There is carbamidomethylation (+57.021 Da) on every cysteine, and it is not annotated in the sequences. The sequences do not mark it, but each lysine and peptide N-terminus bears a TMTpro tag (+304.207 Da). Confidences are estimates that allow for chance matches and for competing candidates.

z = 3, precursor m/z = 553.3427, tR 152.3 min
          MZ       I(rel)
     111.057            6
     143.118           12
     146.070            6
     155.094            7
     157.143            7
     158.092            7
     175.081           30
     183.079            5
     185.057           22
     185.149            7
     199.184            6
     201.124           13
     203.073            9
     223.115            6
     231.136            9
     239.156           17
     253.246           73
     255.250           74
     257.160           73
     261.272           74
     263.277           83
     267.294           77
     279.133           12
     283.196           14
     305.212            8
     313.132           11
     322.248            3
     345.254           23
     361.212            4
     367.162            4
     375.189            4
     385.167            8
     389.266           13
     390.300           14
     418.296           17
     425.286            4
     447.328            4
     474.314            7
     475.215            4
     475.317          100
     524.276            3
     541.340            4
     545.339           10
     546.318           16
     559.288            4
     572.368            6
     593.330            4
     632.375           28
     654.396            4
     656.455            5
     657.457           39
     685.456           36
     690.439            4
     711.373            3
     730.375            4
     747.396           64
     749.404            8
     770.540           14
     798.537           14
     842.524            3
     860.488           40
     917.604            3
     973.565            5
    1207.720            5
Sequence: LGPLLLDSSLAVR, secure, 99%
Modified residues: only the fixed ones; Theoretical neutral mass: 1657.0099 Da; Precursor mass error: -2.2 ppm; Bonds covered: 8 of 12; Precursor neutral mass: 1657.006 Da; Order not fixed by the main ion series: S9-R13
Assignments:
- b2, 475.317
- y2-NH3, 257.160
- y7, 747.396
- y8, 860.488
- a4, 657.457
- b4, 685.456
- y6, 632.375
- b1, 418.296
- b5, 798.537
- a1, 390.300
- a5, 770.540
- y5, 545.339
- intact tag, 305.212
- y1-NH3, 158.092
- b3, 572.368
- y9, 973.565
- y7-NH3, 730.375
- a2, 447.328

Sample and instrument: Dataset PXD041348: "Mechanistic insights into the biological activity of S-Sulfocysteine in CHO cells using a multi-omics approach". Origin (species): Cricetulus griseus. Conditions of this sample: run type: fraction series; strain: CHO-K1 GS; material: cells; extract: tryptic peptides, high pH reversed-phase fraction; fraction: fraction 4. Cleaved with trypsin. Source instrument: timsTOF Pro.